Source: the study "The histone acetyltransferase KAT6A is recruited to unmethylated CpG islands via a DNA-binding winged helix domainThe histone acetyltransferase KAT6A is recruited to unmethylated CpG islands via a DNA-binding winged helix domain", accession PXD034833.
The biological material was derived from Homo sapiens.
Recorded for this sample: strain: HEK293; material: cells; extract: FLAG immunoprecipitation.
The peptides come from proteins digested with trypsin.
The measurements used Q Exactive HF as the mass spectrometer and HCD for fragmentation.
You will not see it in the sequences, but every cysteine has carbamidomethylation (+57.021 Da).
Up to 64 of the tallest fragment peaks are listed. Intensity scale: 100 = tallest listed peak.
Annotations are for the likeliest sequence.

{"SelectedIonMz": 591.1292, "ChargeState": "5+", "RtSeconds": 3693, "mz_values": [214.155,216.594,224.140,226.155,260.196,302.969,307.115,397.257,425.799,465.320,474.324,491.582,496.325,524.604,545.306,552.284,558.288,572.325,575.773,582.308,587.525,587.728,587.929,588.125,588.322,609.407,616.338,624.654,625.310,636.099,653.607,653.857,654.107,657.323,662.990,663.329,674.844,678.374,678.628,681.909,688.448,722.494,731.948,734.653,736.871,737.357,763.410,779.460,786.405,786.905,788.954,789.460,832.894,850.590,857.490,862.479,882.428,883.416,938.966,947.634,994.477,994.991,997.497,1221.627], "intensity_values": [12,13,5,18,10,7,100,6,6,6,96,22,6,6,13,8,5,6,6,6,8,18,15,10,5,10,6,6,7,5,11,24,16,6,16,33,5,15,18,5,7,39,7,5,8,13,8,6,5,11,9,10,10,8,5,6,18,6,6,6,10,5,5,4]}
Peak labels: 260.20 [y2 +LK] | 397.26 [y3 +H] | 496.33 [y4 +V] | 609.41 [y5 +L] | 722.49 [y6 +L] | 850.59 [y7 +K] | 425.80 [y7(2+)] | 947.63 [y8 +P] | 474.32 [y8(2+)] | 681.91 [y12(2+)] | 788.95 [y14(2+) +DV] | 857.49 [y15(2+) +H] | 224.14 [b2-H2O] | 763.41 [b7-NH3] | 862.48 [b8-NH3] | 545.31 [b10-H2O(2+)] | 1221.63 [b11-NH3] | 736.87 [b13-H2O(2+)] | 737.36 [b13-NH3(2+)] | 786.41 [b14-H2O(2+)] | 786.91 [b14-NH3(2+)] | 994.48 [b18-NH3(2+)] | 214.16 [a2] | 587.53 [precursor-H2O(5+)] | 587.73 [precursor-NH3(5+)] | 226.16 [int(PK)] | 688.45 [int(PKLLVH)] | 587.93 [precursor-NH3(5+) M+1] | 588.13 [precursor-NH3(5+) M+2] | 588.32 [precursor-NH3(5+) M+3] | 789.46 [y14(2+) M+1]
Putative peptide: QLVARPDVVEMHDVTAQDPKLLVHLK
Estimated probability: 0.90
Elemental formula: C131H219N37O38S | Error: +1.1 ppm | Species: Homo sapiens | Observed mass: 2950.610 Da | Order not fixed by the main ion series: Q1-M11, D13-V14, T15-D18, L25-K26